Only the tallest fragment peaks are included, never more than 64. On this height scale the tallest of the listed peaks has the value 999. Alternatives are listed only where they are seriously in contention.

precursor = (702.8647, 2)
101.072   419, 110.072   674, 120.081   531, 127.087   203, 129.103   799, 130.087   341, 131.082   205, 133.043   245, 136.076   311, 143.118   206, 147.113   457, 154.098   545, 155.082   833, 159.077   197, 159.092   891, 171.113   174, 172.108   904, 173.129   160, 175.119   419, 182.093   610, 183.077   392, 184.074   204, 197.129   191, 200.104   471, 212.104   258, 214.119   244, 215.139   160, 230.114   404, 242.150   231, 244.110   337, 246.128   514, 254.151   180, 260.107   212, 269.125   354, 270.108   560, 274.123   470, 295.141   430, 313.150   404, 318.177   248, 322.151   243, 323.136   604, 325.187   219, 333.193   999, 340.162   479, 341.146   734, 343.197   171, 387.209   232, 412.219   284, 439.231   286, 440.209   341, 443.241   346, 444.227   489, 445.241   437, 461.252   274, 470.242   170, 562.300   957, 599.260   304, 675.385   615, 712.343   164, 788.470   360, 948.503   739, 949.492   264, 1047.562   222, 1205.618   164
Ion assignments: 147.113 -> y1, 333.193 -> y2, 461.252 -> y3, 562.300 -> y4, 675.385 -> y5, 788.470 -> y6, 948.503 -> y7, 1047.562 -> y8, 200.104 -> b2, 129.103 -> y1-18, 130.087 -> y1-17, 443.241 -> y3-18, 444.227 -> y3-17, 182.093 -> b2-18, 183.077 -> b2-17, 269.125 -> b3-18, 270.108 -> b3-17, 340.162 -> b4-18, 341.146 -> b4-17, 439.231 -> b5-18, 599.260 -> b6-18, 712.343 -> b7-18, 101.072 -> a1, 172.108 -> a2, 131.082 -> int AS-28, 143.118 -> int AV-28, 159.077 -> int AS, 171.113 -> int AV, 197.129 -> int LT-18, 212.104 -> int TQ-18, 215.139 -> int LT, 230.114 -> int TQ, 246.128 -> int C(+57.02)I-28, 260.107 -> int VC(+57.02), 274.123 -> int C(+57.02)I, 325.187 -> int LTQ-18, 343.197 -> int LTQ, 387.209 -> int C(+57.02)IL, 133.043 -> Imm-C(cam), 159.092 -> Imm-W
Peptide call: QASAVC(+57.02)ILTQWK
Confidence: confident, 99%
Elemental formula: C62H101N17O18S
Monoisotopic mass: 1403.7231 Da
Cleavages seen: 9 of 11
Protein: UDP-glucose 6-dehydrogenase (NCU08228, Q7S3L5)
Protein positions: 530-541
Residues the ladder does not order: Q1-A2, S3-A4

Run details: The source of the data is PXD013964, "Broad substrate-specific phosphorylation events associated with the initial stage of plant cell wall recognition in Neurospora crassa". Derived from Neurospora crassa. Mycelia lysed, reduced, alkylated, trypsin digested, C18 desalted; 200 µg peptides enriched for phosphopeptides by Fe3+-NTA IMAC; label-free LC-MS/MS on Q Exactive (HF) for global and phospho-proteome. Sample conditions: strain: FGSC 2489; genotype: wild type; medium: Vogel's salts, pre-grown on 2% sucrose; treatment: D-xylose; dose: 2 mM; time: 2 minute. Proteins were proteolysed with trypsin.